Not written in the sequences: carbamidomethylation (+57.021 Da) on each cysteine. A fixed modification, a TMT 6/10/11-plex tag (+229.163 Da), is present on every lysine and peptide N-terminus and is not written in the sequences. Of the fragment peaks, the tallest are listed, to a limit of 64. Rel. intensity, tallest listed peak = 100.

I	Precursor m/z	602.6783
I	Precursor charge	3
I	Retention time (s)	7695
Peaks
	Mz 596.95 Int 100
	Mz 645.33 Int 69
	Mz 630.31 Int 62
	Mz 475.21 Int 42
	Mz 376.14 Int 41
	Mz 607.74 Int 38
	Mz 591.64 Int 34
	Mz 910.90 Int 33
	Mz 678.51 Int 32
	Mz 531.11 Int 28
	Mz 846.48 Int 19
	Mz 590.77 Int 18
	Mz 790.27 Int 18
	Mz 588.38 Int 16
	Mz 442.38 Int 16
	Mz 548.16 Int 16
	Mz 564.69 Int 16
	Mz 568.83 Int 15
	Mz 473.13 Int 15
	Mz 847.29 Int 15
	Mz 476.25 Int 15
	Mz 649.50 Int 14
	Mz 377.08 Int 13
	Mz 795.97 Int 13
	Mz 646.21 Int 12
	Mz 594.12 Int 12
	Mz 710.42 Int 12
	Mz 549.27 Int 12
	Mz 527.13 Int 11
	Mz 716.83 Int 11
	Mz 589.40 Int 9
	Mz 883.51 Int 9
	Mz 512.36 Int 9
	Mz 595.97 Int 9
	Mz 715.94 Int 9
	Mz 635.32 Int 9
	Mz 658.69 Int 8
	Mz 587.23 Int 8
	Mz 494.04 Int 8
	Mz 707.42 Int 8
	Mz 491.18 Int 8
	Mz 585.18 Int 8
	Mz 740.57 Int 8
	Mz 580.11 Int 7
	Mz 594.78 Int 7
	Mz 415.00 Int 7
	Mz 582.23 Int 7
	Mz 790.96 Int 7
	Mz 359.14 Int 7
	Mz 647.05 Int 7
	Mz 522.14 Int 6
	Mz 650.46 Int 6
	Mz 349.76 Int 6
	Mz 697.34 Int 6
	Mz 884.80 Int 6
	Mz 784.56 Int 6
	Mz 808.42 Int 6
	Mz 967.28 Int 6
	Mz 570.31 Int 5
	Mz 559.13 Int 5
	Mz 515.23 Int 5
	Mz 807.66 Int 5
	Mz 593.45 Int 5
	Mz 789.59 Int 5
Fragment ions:
376.14 → y1
491.18 → y2
548.16 → y3
568.83 → y8^2
784.56 → b5
883.51 → b6
442.38 → b6^2
630.31 → b9^2
658.69 → b10^2
715.94 → b11^2
359.14 → y1-NH3
473.13 → y2-H2O
531.11 → y3-NH3
649.50 → b10-H2O^2 or y4
596.95 → precursor-H2O^3
377.08 → y1 iso1
Ranking:
#1 LTILNVCNTGDK (0.99)
PTMs: only the fixed ones | Elemental formula: C72[13C]8H138N18[15N]2O24S | Precursor error: +0.4 ppm | Share of listed intensity explained: 36% | Backbone bonds with an ion: 6 of 11 | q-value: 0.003 | Neutral mass: 1805.013 Da | Order not fixed by the main ion series: L1-L4, C7-T9

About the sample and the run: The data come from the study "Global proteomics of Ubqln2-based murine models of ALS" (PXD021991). Species listed for the study: Homo sapiens and Mus musculus. Urea lysis, reduction/alkylation, methanol-chloroform precipitation, LysC/trypsin digestion, TMT10-plex labelling, basic-pH reversed-phase fractionation (12 fractions), nanoLC C18 with SPS-MS3 on an Orbitrap Fusion. Sample conditions: material: hippocampus; tmt channels: Ubqln2 knockout and wild type littermates mixed; method: TMT10-plex SPS-MS3, Orbitrap Fusion; fraction: 7. Protein digestion was performed with trypsin. Method used for fragmentation: CID. Fragments were measured at unit resolution, so match them within 0.5 m/z.